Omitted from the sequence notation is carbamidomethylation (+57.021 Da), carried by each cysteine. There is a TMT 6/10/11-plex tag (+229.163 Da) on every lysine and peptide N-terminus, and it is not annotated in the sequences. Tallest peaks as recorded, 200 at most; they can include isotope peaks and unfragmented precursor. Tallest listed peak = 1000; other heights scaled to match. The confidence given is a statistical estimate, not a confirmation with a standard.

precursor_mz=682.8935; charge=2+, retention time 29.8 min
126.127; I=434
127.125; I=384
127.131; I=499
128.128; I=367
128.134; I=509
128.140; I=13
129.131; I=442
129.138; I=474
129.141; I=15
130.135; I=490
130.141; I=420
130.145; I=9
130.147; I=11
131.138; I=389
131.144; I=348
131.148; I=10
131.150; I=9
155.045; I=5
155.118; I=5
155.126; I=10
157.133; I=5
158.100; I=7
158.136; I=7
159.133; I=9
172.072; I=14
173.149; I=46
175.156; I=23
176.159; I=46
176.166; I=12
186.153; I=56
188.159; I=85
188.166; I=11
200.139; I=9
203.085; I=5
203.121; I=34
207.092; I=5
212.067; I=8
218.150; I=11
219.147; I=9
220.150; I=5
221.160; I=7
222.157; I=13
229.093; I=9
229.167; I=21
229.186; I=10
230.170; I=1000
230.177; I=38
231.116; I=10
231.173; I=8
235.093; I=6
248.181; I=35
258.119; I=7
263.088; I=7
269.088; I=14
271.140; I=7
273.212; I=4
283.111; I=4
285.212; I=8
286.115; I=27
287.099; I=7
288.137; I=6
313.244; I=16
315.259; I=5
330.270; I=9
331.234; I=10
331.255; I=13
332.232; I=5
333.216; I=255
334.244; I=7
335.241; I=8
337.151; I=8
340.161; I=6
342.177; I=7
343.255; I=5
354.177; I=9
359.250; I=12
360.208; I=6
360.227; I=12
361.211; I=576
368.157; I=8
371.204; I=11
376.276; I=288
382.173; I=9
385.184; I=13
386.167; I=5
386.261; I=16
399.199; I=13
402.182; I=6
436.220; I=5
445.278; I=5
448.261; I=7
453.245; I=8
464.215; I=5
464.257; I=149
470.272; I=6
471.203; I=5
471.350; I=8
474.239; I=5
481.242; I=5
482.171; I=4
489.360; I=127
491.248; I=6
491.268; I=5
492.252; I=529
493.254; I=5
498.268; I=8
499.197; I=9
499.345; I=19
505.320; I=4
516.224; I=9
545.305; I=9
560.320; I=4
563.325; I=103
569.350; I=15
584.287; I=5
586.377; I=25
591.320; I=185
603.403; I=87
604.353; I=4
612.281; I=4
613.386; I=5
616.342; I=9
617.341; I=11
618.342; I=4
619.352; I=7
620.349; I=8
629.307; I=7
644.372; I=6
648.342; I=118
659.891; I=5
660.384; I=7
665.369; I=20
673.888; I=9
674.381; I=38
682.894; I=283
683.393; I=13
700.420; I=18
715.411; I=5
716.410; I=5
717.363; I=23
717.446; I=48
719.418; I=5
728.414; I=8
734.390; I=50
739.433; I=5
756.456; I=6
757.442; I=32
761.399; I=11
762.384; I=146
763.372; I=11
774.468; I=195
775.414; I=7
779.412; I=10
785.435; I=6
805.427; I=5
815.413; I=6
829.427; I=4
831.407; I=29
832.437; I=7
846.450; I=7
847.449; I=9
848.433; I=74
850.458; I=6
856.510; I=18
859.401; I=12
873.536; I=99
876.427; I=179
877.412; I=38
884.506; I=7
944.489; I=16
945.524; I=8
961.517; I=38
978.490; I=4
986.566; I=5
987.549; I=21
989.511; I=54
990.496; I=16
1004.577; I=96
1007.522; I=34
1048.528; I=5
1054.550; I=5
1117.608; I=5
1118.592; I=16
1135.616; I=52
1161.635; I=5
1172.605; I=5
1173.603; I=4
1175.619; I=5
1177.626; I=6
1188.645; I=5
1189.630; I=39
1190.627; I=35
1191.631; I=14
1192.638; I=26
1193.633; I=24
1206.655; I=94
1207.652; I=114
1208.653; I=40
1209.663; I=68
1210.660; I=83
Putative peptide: MMVGNNLK
How sure: very strong
PTMs: only the fixed ones | Calculated monoisotopic mass: 1363.7722 Da | Precursor mass error: +0.2 ppm | Bond coverage: 7 of 7 | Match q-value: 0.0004 | Precursor neutral mass: 1363.772 Da | Order not shown by the fragments: none
Assignments: y1 = 376.276, y2 = 489.360, y3 = 603.403, y4 = 717.446, y5 = 774.468, y6 = 873.536, y7 = 1004.577, b1 = 361.211, b2 = 492.252, b3 = 591.320, b4 = 648.342, b5 = 762.384, b6 = 876.427, b7 = 989.511, y1-NH3 = 359.250, y2-H2O = 471.350, y3-NH3 = 586.377, y4-NH3 = 700.420, y5-NH3 = 757.442, y6-NH3 = 856.510, y7-NH3 = 987.549, b2-H2O = 474.239, b6-NH3 = 859.401, a1 = 333.216, a2 = 464.257, a3 = 563.325, a4 = 620.349, a5 = 734.390, a6 = 848.433, a7 = 961.517, precursor-H2O²⁺ = 673.888, precursor-NH3²⁺ = 674.381, precursor²⁺ = 682.894, int GN = 172.072, int MV-CO = 203.121, int NN = 229.093, int MV = 231.116, int VGN = 271.140, int GNN = 286.115, int MVG = 288.137, int NNL = 342.177, int VGNN = 385.184, int GNNL = 399.199, int MVGN = 402.182, cleaved tag = 230.170, reporter ion = 126.127, reporter ion = 127.125, reporter ion = 127.131, reporter ion = 128.128, reporter ion = 128.134, reporter ion = 128.140, reporter ion = 129.131, reporter ion = 129.138, reporter ion = 129.141, reporter ion = 130.135, reporter ion = 130.141, reporter ion = 130.145, reporter ion = 130.147, reporter ion = 131.138, reporter ion = 131.144, reporter ion = 131.148, reporter ion = 131.150, cleaved tag+i = 231.173, b2+i = 493.254, precursor²⁺+i = 683.393

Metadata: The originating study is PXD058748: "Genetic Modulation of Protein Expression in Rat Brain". The biological source of the sample is Rattus norvegicus. The sample: material: whole brain. Proteins were digested with trypsin. Spectra were acquired by HCD fragmentation; the instrument was Orbitrap Fusion.